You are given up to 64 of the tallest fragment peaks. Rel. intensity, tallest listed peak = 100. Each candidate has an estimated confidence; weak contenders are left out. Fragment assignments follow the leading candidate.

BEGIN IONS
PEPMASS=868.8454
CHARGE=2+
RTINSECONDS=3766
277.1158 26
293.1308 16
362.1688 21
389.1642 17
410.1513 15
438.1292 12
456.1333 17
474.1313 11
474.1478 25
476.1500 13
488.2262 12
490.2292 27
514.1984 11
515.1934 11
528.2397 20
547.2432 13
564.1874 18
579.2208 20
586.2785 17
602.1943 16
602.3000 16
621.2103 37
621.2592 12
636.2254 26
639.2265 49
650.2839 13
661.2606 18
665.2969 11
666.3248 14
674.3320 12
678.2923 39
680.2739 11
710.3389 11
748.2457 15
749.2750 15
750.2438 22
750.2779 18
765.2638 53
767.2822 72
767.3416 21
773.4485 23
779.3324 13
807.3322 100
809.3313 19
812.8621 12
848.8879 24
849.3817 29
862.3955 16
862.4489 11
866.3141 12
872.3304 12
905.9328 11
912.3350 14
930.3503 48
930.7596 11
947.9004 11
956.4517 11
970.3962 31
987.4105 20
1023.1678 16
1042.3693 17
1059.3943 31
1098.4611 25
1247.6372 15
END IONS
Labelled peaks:
807.3322,b7
767.2822,y7
639.2265,y6
930.3503,y8
678.2923,b6
621.2103,y6-18
1059.3943,y9
970.3962,b8
490.2292,b4
277.1158,y2-18
1098.4611,b9
750.2438,y7-17
362.1688,b3
564.1874,y5-18
661.2606,b6-17
1042.3693,y9-17
749.2750,y7-18
410.1513,y3
912.3350,y8-18
547.2432,b5
Interpretation: VDFQGMEYQGGDDEF - 0.99
PTMs: none | Molecular formula: C75H101N17O29S | Error: +5.2 ppm | Explained intensity: 47% | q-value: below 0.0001 | Species: Homo sapiens | Termini: one end was not made by the enzyme | Order taken from the database: V1-F3, G10-D12, D13-F15

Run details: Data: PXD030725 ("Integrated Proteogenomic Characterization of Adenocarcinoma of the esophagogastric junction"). Derived from Homo sapiens. Experimental condition: material: esophagogastric junction tissue. Proteins were digested with trypsin. Recorded on autoflex.